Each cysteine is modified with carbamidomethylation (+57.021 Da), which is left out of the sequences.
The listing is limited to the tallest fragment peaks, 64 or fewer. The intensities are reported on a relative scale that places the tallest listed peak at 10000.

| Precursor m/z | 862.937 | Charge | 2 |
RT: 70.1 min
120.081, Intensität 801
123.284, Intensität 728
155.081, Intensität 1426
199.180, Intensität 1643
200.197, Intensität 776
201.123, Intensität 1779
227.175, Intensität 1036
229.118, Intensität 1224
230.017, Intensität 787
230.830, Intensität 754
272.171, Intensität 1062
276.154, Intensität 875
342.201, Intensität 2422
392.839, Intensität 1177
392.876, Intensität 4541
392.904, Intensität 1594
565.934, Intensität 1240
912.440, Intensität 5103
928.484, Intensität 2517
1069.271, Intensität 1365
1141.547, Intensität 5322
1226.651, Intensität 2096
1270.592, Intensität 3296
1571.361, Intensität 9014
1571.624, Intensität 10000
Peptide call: LLDIETQGFYAAMPR
Estimated probability: 90%
Elemental formula: C78H121N19O23S
Theoretical neutral mass: 1723.8603 Da
Protein: Glycine amidinotransferase (A0A3Q0KNU0)
Residues: 140-154
Stretches of unproven order: T6-Q7, G8-M13, P14-R15
Fragment matches: 120.081 [immonium F], 199.180 [a2+], 227.175 [b2+], 272.171 [y2+], 342.201 [b3+], 912.440 [y8+], 1141.547 [y10+], 1270.592 [y11+]

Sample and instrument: The sample originates from Schistosoma mansoni. Sample conditions: material: esophageal fragment of adult worm; time: adult, 45 days after mouse infection. Enzymatic digestion was performed using trypsin. Acquired on Q Exactive HF.